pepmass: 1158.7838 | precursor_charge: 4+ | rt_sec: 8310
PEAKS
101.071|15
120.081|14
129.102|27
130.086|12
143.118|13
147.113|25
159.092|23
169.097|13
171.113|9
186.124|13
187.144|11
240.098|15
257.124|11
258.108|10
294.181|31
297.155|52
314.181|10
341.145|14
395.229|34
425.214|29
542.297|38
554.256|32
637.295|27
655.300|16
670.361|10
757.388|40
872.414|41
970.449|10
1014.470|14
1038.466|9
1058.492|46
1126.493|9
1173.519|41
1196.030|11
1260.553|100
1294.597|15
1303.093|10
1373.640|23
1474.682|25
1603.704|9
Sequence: GLATFC[Trioxidation]LDKEALKDEYDDLSDLTPAQQETLSDWDSQFTFK
Confidence: unlikely, 30%
Observed mass: 4631.106 Da
Assignments: 147.113 y1 +K, 294.181 y2 +F, 395.229 y3 +T, 542.297 y4 +F, 670.361 y5 +Q, 757.388 y6 +S, 872.414 y7 +D, 1058.492 y8 +W, 1173.519 y9 +D, 1260.553 y10 +S, 1373.640 y11 +L, 1474.682 y12 +T, 1014.470 y17++, 171.113 b2 +GL, 1038.466 b18++, 1196.030 b21++ +LSD, 1303.093 b23++ +LT, 129.102 y1-H2O, 130.086 y1-NH3, 143.118 a2, 169.097 int(PA), 240.098 int(QE-H2O), 257.124 int(QQ), 258.108 int(QE), 297.155 int(PAQ), 425.214 int(PAQQ), 554.256 int(PAQQE), 655.300 int(PAQQET), 101.071 imm. Q, 120.081 imm. F, 159.092 imm. W

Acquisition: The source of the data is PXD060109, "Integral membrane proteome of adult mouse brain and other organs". This sample is of Mus musculus origin. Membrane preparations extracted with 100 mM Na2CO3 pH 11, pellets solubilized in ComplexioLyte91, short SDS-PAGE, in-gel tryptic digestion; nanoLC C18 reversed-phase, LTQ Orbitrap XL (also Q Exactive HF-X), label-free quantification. Recorded for this sample: genotype: wild type; material: bladder; extract: integral membrane fraction (carbonate-extracted); time: adult. Digestion protease: trypsin.